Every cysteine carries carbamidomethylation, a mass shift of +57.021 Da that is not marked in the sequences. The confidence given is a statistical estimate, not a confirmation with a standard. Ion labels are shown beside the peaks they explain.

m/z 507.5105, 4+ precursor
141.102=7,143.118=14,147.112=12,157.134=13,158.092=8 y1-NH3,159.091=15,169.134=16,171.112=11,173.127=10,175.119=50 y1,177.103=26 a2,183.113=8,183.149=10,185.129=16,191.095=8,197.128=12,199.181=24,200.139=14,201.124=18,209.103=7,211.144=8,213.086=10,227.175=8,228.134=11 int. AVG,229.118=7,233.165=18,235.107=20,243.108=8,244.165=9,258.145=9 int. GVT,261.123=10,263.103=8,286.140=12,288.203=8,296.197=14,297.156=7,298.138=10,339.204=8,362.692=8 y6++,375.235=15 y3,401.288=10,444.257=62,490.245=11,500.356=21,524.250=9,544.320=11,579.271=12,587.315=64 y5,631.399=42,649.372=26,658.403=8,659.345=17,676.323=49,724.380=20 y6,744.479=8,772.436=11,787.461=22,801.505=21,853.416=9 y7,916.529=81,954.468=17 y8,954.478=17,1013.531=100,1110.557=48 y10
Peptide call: GFNIDSLAVGVTEHPDISR (confidence 90%)
Modifications: none | Formula: C88H139N25O30 | From protein: Acetolactate synthase small subunit (ilvH, A0ABY3YXL2) | Protein's organism: Streptomyces rimosus | Order not shown by the fragments: G1-V9, G10-V11, P15-D16, I17-S18

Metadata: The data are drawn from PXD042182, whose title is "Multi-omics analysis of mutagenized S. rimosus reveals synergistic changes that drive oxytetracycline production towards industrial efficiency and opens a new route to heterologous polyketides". Sample origin: Streptomyces rimosus subsp. rimosus. The sample: material: cells. Protease for the digest: trypsin. Measurements were performed with Q Exactive HF as the instrument. Peaks come from MaxQuant's processed lists, in which most multiply charged fragments are given as 1+.